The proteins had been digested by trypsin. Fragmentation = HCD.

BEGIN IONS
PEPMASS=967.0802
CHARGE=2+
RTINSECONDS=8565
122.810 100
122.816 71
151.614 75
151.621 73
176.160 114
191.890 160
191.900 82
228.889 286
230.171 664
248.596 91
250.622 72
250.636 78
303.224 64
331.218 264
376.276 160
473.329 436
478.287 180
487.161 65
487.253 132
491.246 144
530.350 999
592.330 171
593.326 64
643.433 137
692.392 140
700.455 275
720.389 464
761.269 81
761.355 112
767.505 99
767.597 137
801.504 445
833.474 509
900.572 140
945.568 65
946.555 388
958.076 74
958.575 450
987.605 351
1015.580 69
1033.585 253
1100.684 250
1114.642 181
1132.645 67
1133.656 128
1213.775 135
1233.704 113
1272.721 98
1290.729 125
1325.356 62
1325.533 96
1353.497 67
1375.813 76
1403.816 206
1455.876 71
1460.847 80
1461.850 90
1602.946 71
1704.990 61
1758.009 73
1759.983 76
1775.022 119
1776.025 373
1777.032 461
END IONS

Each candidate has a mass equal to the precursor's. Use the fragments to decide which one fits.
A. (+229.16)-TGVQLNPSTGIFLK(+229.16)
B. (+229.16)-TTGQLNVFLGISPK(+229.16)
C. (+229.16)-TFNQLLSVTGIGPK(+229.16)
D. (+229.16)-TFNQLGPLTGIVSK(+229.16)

It's C: (+229.16)-TFNQLLSVTGIGPK(+229.16).

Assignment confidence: 99%
Peak labels: cleaved tag (230.171), a1 (303.224), b1 (331.218), y1 (376.276), y2 (473.329), b2 (478.287), y3 (530.350), b3 (592.330), y4 (643.433), a4 (692.392), y5 (700.455), b4 (720.389), y6 (801.504), b5 (833.474), y7 (900.572), b6 (946.555), prec-H2O^2 (958.076), prec-NH3^2 (958.575), y8 (987.605), b7-H2O (1015.580), b7 (1033.585), y9 (1100.684), b8-H2O (1114.642), y10 (1213.775), b9 (1233.704), b10-H2O (1272.721), b10 (1290.729), a11 (1375.813), b11 (1403.816), y12 (1455.876), y13 (1602.946)